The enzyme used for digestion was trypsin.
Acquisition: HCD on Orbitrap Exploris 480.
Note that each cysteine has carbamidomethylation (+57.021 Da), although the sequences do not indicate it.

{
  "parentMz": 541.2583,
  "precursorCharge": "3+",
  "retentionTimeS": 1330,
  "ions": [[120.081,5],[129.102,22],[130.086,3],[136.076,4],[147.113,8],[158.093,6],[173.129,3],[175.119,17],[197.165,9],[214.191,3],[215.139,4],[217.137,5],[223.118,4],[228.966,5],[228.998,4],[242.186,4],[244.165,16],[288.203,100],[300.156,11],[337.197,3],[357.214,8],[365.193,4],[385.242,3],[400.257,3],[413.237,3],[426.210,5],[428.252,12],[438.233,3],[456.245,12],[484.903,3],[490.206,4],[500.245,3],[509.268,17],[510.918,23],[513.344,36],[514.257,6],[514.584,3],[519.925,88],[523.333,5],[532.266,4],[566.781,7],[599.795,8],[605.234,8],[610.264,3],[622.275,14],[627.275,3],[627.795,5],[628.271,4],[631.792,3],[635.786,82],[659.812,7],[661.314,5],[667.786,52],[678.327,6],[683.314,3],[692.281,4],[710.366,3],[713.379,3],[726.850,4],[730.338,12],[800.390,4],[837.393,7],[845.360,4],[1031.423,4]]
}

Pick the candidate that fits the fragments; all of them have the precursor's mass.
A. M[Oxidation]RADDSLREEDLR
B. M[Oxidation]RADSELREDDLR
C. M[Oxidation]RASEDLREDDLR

A, namely M[Oxidation]RADDSLREEDLR. b and y ions with a match: 11 for A, 7 for B and 5 for C.

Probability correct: 99%
Ion assignments: 175.119 = y1; 288.203 = y2; 532.266 = y4; 661.314 = y5; 509.268 = y8++; 566.781 = y9++; 659.812 = y11++; 490.206 = b4; 605.234 = b5; 610.264 = b10++; 667.786 = b11++; 158.093 = y1-NH3; 514.257 = y4-H2O; 800.390 = y6-NH3; 426.210 = b4-CH4SO; 628.271 = b6-CH4SO; 519.925 = prec-CH4SO+++